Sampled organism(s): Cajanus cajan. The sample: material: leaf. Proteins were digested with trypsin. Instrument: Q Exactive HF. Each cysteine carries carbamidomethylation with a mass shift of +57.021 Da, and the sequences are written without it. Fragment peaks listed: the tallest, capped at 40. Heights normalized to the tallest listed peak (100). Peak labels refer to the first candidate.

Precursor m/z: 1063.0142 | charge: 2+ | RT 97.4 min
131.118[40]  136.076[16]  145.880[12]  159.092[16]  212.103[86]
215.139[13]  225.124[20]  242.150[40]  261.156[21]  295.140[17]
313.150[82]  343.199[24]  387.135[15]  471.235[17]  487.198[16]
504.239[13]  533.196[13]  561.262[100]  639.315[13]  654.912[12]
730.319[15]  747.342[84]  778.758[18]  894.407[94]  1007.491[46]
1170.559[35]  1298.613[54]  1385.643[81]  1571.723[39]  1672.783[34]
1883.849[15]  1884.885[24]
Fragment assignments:
ion	m/z
y(2) +NK	261.16
y(4) +NE	504.24
y(5) +G	561.26
y(6) +W	747.34
y(7) +F	894.41
y(8) +L	1007.49
y(9) +Y	1170.56
y(11) +GA	1298.61
y(12) +S	1385.64
y(13) +W	1571.72
y(14) +T	1672.78
y(16) +PN	1883.85
b(2) +LQ	242.15
y(6)-NH3	730.32
b(2)-NH3	225.12
int(PN)	212.10
int(PNT-H2O)	295.14
int(PNT)	313.15
imm. Y	136.08
imm. W	159.09
Rank 1: LQPNTWSGAYLFWGNENK (confidence 0.99)
Chemical formula: C99H137N25O28; Mass error: +3.5 ppm; Protein's organism: Cajanus cajan